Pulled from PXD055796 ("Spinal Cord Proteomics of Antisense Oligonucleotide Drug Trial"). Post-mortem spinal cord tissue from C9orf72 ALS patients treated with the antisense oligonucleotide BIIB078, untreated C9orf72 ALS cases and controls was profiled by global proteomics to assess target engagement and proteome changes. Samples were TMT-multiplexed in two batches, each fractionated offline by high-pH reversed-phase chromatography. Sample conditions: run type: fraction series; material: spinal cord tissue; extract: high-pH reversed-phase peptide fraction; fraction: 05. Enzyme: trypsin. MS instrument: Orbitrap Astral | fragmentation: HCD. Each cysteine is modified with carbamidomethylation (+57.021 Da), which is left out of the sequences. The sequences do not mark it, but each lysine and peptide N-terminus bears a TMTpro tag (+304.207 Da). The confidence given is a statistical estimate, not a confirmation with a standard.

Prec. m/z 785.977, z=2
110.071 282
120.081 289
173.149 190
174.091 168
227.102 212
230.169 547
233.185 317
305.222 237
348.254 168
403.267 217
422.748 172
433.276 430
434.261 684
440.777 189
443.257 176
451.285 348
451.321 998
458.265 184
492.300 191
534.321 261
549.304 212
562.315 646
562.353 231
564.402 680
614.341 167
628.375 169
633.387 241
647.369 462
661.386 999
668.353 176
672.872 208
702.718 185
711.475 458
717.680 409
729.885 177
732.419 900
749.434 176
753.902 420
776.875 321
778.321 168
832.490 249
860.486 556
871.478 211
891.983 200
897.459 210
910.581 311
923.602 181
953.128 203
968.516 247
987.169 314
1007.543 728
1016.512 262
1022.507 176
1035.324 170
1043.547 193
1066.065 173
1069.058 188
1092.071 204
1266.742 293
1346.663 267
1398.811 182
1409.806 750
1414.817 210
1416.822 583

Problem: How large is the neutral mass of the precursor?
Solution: The m/z less the proton mass (1.00728), all multiplied by 2, is 1569.939 Da.

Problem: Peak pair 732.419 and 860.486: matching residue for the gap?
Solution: Peak-to-peak difference 128.067; matches glutamine (Q), residue mass 128.059.

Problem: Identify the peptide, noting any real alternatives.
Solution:
1) EQVAQFLK - 99%

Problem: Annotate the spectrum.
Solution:
451.321  y1
564.402  y2
711.475  y3
910.581  y5
434.261  b1
562.315  b2
661.386  b3
732.419  b4
860.486  b5
1007.543  b6
534.321  a2
633.387  a3
832.490  a5
120.081  Imm-F

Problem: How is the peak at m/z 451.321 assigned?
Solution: mz=451.321; ion=y1; description=the last residue (K), charge 1+

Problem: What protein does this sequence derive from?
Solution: Transgelin (TAGLN, Q01995), residues 92 to 99.

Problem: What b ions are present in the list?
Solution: b1, b2, b3, b4, b5 and b6.

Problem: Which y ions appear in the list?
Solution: y1, y2, y3 and y5.